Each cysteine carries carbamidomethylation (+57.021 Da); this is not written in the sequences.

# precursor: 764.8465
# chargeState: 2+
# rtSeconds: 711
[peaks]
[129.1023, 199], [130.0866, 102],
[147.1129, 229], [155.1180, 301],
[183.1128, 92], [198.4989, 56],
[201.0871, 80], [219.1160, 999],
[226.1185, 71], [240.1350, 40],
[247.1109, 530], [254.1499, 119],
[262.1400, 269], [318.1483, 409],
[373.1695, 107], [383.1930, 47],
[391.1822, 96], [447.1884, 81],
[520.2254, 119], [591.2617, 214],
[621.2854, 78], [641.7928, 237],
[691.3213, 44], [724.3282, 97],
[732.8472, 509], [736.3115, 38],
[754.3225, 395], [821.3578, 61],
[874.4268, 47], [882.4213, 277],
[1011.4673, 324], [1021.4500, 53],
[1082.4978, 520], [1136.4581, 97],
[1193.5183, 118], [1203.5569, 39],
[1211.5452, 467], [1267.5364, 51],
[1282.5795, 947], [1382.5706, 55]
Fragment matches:
* 147.11 = y1
* 262.14 = y2
* 391.18 = y3
* 520.23 = y4
* 591.26 = y5
* 754.32 = y6
* 882.42 = y7
* 1011.47 = y8
* 1082.50 = y9
* 1211.55 = y10
* 1282.58 = y11
* 641.79 = y11(2+)
* 691.32 = y12(2+)
* 247.11 = b2
* 318.15 = b3
* 447.19 = b4
* 1382.57 = b12
* 129.10 = y1-18
* 130.09 = y1-17
* 373.17 = y3-18
* 736.31 = y6-18
* 183.11 = b2-64
* 254.15 = b3-64
* 383.19 = b4-64
* 874.43 = b8-64
* 1203.56 = b11-64
* 219.12 = a2
* 732.85 = p-64(2+)
* 201.09 = int. AE
Top candidate: M(ox)VAEAEKYAEEDK
Assignment confidence: 99%
Also possible: nothing close
PTMs: oxidation on M1
Molecular formula: C64H101N15O26S
Calculated mass: 1527.6763 Da
Mass error: +1.4 ppm
Intensity explained: 88%
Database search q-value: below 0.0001
Residues whose order the peaks leave open: none

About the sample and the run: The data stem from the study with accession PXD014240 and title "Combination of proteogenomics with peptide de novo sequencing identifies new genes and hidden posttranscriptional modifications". The biological source of the sample is Sordaria macrospora. Recorded for this sample: strain: R19027 (wild type); genotype: wild type; genome: PRJNA391581; material: mycelium; time: 7 days; medium: BMM liquid medium; method: trypsin digestion, pH 8. The peptides come from proteins digested with trypsin.